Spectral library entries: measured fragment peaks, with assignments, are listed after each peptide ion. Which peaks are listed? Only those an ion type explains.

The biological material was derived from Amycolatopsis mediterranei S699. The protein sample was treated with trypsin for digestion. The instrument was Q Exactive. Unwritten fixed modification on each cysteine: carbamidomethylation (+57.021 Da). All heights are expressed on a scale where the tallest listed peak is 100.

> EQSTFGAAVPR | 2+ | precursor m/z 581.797
peak(84.045, 16) "immonium E-H2O"; peak(102.055, 15) "a1"; peak(120.081, 13) "immonium F"; peak(129.066, 29) "internal-GA"; peak(143.082, 5) "internal-AA"; peak(175.119, 14) "y1"; peak(197.128, 6) "internal-VP"; peak(240.097, 49) "b2-H2O"; peak(241.079, 9) "b2-NH3"; peak(242.150, 3) "internal-AAV"
peak(255.144, 11) "y2-NH3"; peak(258.108, 14) "b2"; peak(272.171, 46) "y2"; peak(327.130, 11) "b3-H2O"; peak(371.239, 11) "y3"; peak(428.179, 7) "b4-H2O"; peak(442.276, 20) "y4"; peak(513.312, 15) "y5"; peak(570.334, 100) "y6"; peak(632.262, 3) "b6-H2O"
peak(717.404, 59) "y7"; peak(818.450, 28) "y8"; peak(905.481, 78) "y9"
P(correct): 99%

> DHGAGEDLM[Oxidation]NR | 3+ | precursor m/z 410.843
peak(86.097, 100) "immonium L/I"; peak(87.055, 13) "immonium N"; peak(88.039, 14) "a1"; peak(102.055, 20) "immonium E"; peak(110.071, 26) "immonium H"; peak(175.118, 38) "y1"; peak(253.093, 28) "b2"; peak(275.144, 5) "y4++"; peak(289.160, 26) "y2"; peak(310.112, 6) "b3"
peak(372.198, 29) "y3-CH4SO"; peak(381.150, 19) "b4"; peak(436.198, 40) "y3"; peak(438.170, 21) "b5"; peak(485.283, 7) "y4-CH4SO"; peak(549.276, 6) "y4"; peak(567.213, 18) "b6"; peak(682.245, 30) "b7"
P(correct): 99%

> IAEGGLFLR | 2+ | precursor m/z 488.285
peak(84.045, 2) "immonium E-H2O"; peak(86.097, 100) "immonium L/I"; peak(102.055, 6) "immonium E"; peak(120.081, 7) "immonium F"; peak(157.133, 28) "a2"; peak(175.119, 9) "y1"; peak(185.128, 19) "b2"; peak(288.202, 5) "y2"; peak(435.269, 6) "y3"; peak(605.375, 2) "y5"
peak(662.393, 20) "y6"; peak(773.421, 3) "y7-H2O"; peak(791.438, 35) "y7"; peak(862.477, 28) "y8"
P(correct): 99%

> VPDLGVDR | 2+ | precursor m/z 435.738
peak(70.066, 100) "immonium P"; peak(72.081, 83) "immonium V"; peak(86.097, 64) "immonium L/I"; peak(169.133, 8) "a2"; peak(175.118, 30) "y1"; peak(185.092, 18) "internal-PD-CO"; peak(197.129, 14) "b2"; peak(213.087, 47) "internal-PD"; peak(326.171, 6) "internal-PDL"; peak(386.204, 90) "y7++"
peak(446.237, 40) "y4"; peak(559.321, 57) "y5"; peak(674.347, 48) "y6"; peak(771.393, 15) "y7"
P(correct): 99%

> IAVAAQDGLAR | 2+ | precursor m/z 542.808
peak(84.045, 9) "immonium Q-NH3"; peak(86.097, 100) "immonium L/I"; peak(101.071, 6) "immonium Q"; peak(143.118, 16) "internal-AV-CO"; peak(157.133, 29) "a2"; peak(171.112, 15) "internal-AV"; peak(175.119, 22) "y1"; peak(185.128, 60) "b2"; peak(242.150, 9) "internal-AVA"; peak(246.156, 6) "y2"
peak(256.202, 6) "a3"; peak(284.196, 24) "b3"; peak(313.187, 6) "internal-AVAA"; peak(416.260, 27) "y4"; peak(531.287, 18) "y5"; peak(642.315, 3) "y6-NH3"; peak(659.346, 26) "y6"; peak(730.384, 47) "y7"; peak(801.419, 67) "y8"; peak(900.487, 39) "y9"
peak(971.526, 21) "y10"
P(correct): 99%

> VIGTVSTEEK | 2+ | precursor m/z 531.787
peak(74.061, 6) "immonium T"; peak(84.081, 4) "immonium K-NH3"; peak(86.097, 66) "immonium L/I"; peak(129.102, 6) "y1-H2O"; peak(130.086, 2) "y1-NH3"; peak(147.113, 4) "y1"; peak(159.076, 2) "internal-GT"; peak(161.093, 2) "internal-ST-CO"; peak(171.077, 2) "internal-ST-H2O"; peak(171.113, 2) "internal-IG"
peak(173.128, 2) "internal-TV-CO"; peak(185.165, 100) "a2"; peak(189.086, 2) "internal-ST"; peak(201.123, 2) "internal-TV"; peak(213.159, 22) "b2"; peak(258.145, 5) "y2-H2O"; peak(270.181, 3) "b3"; peak(276.155, 6) "y2"; peak(353.219, 3) "b4-H2O"; peak(371.229, 2) "b4"
peak(387.186, 4) "y3-H2O"; peak(405.196, 4) "y3"; peak(416.707, 3) "y8-H2O++"; peak(447.171, 2) "internal-STEE"; peak(473.250, 2) "y9-H2O++"; peak(506.245, 7) "y4"; peak(575.266, 3) "y5-H2O"; peak(593.276, 17) "y5"; peak(692.344, 9) "y6"; peak(793.392, 5) "y7"
peak(832.402, 12) "y8-H2O"; peak(850.414, 73) "y8"; peak(945.484, 2) "y9-H2O"; peak(963.502, 7) "y9"
P(correct): 99%